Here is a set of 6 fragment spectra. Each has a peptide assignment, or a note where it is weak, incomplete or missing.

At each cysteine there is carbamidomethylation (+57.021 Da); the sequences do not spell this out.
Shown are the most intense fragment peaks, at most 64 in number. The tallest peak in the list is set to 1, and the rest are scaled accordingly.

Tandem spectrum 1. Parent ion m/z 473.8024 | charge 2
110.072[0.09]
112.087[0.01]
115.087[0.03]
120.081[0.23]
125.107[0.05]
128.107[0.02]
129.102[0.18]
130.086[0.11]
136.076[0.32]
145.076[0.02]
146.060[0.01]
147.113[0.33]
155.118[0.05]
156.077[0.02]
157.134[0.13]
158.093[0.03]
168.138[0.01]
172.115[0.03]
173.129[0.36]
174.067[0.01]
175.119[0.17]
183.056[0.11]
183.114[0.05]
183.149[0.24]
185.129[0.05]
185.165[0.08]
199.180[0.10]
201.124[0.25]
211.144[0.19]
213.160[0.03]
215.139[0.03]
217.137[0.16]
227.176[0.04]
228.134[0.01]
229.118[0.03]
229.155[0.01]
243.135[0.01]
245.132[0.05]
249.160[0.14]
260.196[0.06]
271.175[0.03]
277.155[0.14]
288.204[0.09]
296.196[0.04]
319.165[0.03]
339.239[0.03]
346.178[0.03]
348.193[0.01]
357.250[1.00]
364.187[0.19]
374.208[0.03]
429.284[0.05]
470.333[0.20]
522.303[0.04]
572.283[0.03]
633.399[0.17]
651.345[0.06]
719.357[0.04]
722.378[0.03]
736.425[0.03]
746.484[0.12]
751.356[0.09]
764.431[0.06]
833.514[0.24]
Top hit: LSLYLPIK
Chance of being right: 99%
Calculated mass: 945.5899 Da; Precursor error: +0.4 ppm; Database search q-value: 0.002
Peak identities: 147.113 [y1]; 260.196 [y2]; 357.250 [y3]; 470.333 [y4]; 633.399 [y5]; 746.484 [y6]; 833.514 [y7]; 201.124 [b2]; 129.102 [y1-18]; 130.086 [y1-17]; 339.239 [y3-18]; 183.114 [b2-18]; 296.196 [b3-18]; 173.129 [a2]; 183.149 [internal LP-28]; 211.144 [internal LP]; 249.160 [internal LY-28]; 277.155 [internal LY]; 346.178 [internal SLY-18]; 364.187 [internal SLY]; 374.208 [internal YLP]; 136.076 [imm Y]

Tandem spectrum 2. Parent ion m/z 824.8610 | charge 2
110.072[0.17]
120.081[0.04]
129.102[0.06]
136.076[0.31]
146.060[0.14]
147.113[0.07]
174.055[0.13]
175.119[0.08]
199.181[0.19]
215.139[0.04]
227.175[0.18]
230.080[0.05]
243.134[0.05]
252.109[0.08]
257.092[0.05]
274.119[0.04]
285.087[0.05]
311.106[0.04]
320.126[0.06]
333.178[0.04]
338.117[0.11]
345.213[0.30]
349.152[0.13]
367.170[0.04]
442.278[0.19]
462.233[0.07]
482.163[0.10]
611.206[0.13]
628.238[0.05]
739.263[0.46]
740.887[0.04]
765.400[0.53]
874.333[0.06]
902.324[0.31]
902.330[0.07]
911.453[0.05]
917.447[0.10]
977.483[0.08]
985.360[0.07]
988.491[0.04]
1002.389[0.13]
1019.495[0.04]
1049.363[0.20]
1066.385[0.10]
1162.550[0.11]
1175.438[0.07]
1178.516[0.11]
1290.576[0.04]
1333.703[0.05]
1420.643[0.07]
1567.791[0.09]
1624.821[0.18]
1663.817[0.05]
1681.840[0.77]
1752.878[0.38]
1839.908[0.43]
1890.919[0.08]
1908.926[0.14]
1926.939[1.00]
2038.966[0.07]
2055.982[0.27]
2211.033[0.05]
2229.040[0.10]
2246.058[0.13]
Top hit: GADADGNMAAM[Oxidation]TSHRK
Chance of being right: 45%
Not ruled out: something unlisted (55%)
Peak identities: 147.113 [y1]; 917.447 [y8]; 1162.550 [y10]; 874.333 [b10]; 129.102 [y1-18]; 110.072 [imm H]

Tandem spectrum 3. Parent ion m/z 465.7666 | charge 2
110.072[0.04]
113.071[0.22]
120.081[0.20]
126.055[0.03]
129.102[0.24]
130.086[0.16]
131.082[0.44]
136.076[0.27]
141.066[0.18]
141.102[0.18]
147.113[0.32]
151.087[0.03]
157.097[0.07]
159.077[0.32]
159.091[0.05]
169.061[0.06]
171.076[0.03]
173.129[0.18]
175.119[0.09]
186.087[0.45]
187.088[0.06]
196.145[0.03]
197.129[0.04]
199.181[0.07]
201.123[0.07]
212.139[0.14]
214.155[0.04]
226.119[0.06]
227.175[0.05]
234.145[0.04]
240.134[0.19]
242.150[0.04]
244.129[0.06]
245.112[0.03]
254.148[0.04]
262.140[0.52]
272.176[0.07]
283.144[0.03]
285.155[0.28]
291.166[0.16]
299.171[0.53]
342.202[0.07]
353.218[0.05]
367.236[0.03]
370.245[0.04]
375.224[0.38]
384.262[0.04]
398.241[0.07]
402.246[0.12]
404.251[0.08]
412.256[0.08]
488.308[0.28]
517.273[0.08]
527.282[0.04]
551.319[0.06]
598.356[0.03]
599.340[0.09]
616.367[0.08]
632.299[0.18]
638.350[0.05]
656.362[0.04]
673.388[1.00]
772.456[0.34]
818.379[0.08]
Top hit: GTVGQLLDK
Chance of being right: 99%
Calculated mass: 929.5182 Da; Precursor error: +0.5 ppm; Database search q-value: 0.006
Peak identities: 147.113 [y1]; 262.140 [y2]; 375.224 [y3]; 488.308 [y4]; 616.367 [y5]; 673.388 [y6]; 772.456 [y7]; 159.077 [b2]; 129.102 [y1-18]; 130.086 [y1-17]; 244.129 [y2-18]; 245.112 [y2-17]; 598.356 [y5-18]; 599.340 [y5-17]; 656.362 [y6-17]; 141.066 [b2-18]; 240.134 [b3-18]; 131.082 [a2]; 157.097 [internal VG]; 173.129 [internal TV-28]; 186.087 [internal GQ]; 199.181 [internal LL-28]; 201.123 [internal TV]; 214.155 [internal QL-28]; 227.175 [internal LL]; 242.150 [internal QL]; 285.155 [internal VGQ]; 299.171 [internal GQL]; 342.202 [internal LLD]; 398.241 [internal VGQL]; 412.256 [internal GQLL]

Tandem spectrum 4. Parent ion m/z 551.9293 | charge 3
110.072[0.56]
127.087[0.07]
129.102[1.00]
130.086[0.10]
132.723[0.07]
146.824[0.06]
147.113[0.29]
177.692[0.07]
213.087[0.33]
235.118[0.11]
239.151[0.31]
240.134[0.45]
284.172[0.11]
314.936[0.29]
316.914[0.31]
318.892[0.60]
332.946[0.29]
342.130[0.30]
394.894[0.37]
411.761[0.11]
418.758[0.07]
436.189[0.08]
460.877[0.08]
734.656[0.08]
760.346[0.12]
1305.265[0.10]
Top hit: no confident match

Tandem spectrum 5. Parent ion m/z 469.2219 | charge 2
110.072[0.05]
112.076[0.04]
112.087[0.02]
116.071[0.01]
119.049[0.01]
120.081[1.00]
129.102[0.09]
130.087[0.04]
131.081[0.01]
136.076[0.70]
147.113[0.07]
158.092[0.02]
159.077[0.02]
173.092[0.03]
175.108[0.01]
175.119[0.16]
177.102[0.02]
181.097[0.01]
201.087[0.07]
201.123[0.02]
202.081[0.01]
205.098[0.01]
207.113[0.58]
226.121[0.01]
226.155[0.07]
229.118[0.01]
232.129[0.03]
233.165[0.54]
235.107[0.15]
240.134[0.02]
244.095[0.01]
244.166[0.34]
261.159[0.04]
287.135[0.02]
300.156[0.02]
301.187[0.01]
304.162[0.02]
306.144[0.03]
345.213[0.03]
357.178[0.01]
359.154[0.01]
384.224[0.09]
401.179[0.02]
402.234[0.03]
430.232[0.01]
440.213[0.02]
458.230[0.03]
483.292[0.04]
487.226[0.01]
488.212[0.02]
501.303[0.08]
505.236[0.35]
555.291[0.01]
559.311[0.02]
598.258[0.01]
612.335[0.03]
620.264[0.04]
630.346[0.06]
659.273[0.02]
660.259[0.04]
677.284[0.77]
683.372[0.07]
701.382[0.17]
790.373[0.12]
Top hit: FIGDSNER
Chance of being right: 98%
Calculated mass: 936.4301 Da; Precursor error: -0.9 ppm; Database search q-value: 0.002
Peak identities: 175.119 [y1]; 304.162 [y2]; 505.236 [y4]; 620.264 [y5]; 677.284 [y6]; 790.373 [y7]; 261.159 [b2]; 158.092 [y1-17]; 287.135 [y2-17]; 401.179 [y3-17]; 487.226 [y4-18]; 488.212 [y4-17]; 659.273 [y6-18]; 660.259 [y6-17]; 233.165 [a2]; 202.081 [internal SN]; 244.095 [internal NE]; 112.087 [imm R-17]; 120.081 [imm F]

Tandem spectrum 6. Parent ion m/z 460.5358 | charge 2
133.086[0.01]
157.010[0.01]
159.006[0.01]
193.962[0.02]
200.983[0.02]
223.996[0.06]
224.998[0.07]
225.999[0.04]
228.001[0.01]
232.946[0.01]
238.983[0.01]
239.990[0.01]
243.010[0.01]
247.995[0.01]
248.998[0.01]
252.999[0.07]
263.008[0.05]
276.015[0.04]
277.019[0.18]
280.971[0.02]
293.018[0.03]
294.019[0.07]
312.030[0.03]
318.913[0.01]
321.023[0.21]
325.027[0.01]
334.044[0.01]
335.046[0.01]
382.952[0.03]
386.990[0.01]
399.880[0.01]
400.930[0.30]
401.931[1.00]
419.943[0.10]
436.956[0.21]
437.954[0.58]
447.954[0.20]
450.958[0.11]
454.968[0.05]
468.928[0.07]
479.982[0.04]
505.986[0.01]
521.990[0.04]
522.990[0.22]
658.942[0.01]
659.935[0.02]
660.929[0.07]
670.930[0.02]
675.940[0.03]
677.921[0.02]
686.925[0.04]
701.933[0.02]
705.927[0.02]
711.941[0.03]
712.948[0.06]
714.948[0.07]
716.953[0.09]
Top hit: no peptide assigned

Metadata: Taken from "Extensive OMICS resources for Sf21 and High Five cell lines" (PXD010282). The study covers Spodoptera frugiperda and Trichoplusia ni. Protease: trypsin. Fragments with a clear isotope pattern were recalculated as singly charged ions.